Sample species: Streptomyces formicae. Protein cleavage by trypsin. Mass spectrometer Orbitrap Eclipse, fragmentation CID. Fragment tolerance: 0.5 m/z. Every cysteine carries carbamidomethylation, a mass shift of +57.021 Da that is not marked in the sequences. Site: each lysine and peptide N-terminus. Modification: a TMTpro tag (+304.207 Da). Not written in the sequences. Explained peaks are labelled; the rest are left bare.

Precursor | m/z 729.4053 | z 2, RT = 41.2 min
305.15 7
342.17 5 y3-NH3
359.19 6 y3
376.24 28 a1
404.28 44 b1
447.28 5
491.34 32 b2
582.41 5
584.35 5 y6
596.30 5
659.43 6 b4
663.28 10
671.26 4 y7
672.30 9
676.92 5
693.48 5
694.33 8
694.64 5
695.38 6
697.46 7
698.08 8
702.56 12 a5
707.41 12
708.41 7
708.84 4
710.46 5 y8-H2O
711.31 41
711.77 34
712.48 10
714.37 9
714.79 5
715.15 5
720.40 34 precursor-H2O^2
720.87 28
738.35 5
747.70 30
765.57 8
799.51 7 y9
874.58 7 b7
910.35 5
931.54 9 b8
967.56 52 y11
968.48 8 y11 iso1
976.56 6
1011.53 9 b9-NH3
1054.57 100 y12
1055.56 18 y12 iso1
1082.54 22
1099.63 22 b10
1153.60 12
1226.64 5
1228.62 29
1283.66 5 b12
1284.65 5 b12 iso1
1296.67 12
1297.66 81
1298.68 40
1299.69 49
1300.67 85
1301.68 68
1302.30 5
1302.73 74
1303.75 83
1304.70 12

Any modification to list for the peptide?
None to report.

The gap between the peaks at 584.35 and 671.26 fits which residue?
Observed 86.91, residue mass 87.03, matched to serine (S).

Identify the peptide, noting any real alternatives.
VSPAAGSGPAPSR
Confidence: very high, 99%

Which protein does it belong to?
Uncharacterized protein (KY5_5504, A0A291QFY4), residues 624 to 636.

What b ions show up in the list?
b1, b2, b4, b7, b8, b10 and b12.